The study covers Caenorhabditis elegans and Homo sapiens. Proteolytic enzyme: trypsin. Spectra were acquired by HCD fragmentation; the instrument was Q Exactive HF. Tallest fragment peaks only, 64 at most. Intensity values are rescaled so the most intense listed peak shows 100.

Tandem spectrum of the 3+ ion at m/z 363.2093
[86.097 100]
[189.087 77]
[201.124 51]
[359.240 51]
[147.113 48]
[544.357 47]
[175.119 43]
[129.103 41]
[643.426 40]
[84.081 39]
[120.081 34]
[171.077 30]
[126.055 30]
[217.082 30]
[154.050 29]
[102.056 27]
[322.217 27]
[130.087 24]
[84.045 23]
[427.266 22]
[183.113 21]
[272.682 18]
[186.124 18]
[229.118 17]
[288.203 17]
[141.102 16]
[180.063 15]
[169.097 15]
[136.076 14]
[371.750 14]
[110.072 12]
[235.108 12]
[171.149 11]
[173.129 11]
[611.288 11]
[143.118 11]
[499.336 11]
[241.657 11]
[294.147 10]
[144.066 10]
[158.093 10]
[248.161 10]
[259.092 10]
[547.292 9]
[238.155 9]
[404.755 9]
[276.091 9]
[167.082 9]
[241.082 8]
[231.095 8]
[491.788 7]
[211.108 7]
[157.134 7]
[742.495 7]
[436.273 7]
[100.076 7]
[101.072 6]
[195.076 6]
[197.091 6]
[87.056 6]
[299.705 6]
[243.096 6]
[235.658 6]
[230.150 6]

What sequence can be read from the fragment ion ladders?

In neutral form, the 3+ precursor at m/z 363.2093 has a mass of 1086.606 Da.

The y ladder begins at 19.018 (water plus a proton) and is read from the C-terminus:
y1 175.119: +156.101 = R
y2 288.203: +113.084 = L/I
y3 359.240: +71.037 = A
y4 544.357: +185.117 = K(+57.02)
y5 643.426: +99.069 = V
y6 742.495: +99.069 = V
From the last y ion to the intact peptide (MH+): 345.12 = unidentified residues

Partial sequence: {345.12}VVK(+57.02)ALR. Mass does not tell L from I, so L stands for either.

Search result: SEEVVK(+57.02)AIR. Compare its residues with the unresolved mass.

SEE weighs 345.117, for the gap of 345.12.
Whole peptide: calculated 1086.603 Da, measured 1086.606.

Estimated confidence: probable, 90%
Fragment matches: immonium E-18 84.045, immonium L/I 86.097, immonium E 102.056, y1-17 158.093, y1 175.119, a2 189.087, internal-EV-28 201.124, internal-EV-18 211.108, b2 217.082, internal-EV 229.118, internal-EE-18 241.082, internal-EE 259.092, y4^2+ 272.682, y2 288.203, y5^2+ 322.217, y3 359.240, y6^2+ 371.750, y7-18^2+ 427.266, y7^2+ 436.273, y8-18^2+ 491.788, y4 544.357, y5 643.426, y6 742.495